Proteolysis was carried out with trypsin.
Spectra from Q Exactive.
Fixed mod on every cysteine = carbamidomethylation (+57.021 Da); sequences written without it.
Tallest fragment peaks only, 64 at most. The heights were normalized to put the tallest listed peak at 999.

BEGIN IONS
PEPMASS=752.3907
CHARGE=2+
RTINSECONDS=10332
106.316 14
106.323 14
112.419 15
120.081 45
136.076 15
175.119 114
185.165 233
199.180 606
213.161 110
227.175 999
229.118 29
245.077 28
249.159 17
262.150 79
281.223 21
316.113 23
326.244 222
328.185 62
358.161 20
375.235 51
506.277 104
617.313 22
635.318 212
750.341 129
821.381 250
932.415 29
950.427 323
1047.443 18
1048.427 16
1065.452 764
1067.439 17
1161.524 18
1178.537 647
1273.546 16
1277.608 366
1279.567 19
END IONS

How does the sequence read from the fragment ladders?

The neutral mass of the precursor (m/z 752.3907, 2+) is 1502.767 Da.

y-ion ladder, read starting at the C-terminus, from H2O plus a proton (19.018):
y1 175.119: +156.101 = R
y2 262.150: +87.031 = S
y3 375.235: +113.085 = L/I
y4 506.277: +131.042 = M
y5 635.318: +129.041 = E
y6 750.341: +115.023 = D
y7 821.381: +71.040 = A
y8 950.427: +129.046 = E
y9 1065.452: +115.025 = D
y10 1178.537: +113.085 = L/I
y11 1277.608: +99.071 = V
Interval from the last y ion to the full peptide (MH+): 226.17 = maybe L/I + L/I

b ladder, starting at 1.007 for a proton, read from the N-terminus:
b2 227.175: +226.168 = maybe L/I + L/I
b3 326.244: +99.069 = V

Sequence with mass gaps: [226.168 Da]VLDEADEMLSR. Each L may be isoleucine.

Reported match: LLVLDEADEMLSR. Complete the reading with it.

The gap of 226.168 is LL, calculated 226.168.
Total: 1502.765 Da calculated, 1502.767 Da from the precursor.

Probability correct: 99%
Interpreted peaks:
175.119  y1
185.165  int LV-CO
199.180  a2
213.161  int LV
227.175  b2
229.118  int LD
245.077  int DE
262.150  y2
316.113  int DEA
326.244  b3
328.185  int VLD
358.161  int LDE
375.235  y3
506.277  y4
617.313  y5-H2O
635.318  y5
750.341  y6
821.381  y7
932.415  y8-H2O
950.427  y8
1047.443  y9-H2O
1048.427  y9-NH3
1065.452  y9
1178.537  y10
1277.608  y11